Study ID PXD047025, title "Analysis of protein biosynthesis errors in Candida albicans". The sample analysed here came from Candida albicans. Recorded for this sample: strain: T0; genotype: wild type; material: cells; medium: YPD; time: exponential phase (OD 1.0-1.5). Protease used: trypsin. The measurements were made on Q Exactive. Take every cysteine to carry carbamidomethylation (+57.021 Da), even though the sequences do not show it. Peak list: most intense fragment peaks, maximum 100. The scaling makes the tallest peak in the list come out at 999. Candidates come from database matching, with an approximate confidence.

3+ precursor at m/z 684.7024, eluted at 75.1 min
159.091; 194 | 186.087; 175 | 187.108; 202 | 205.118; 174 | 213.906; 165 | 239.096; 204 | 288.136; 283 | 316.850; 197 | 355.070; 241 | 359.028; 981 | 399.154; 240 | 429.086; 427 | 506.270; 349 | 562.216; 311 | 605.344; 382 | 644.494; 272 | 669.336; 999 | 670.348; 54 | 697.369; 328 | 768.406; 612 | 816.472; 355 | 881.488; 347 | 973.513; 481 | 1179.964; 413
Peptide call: IHEAAFVLPTWADQVLNK, 0.60
Ion assignments: b6 (669.336), b7 (768.406), y8 (973.513), b8 (881.488), imm(W) (159.091)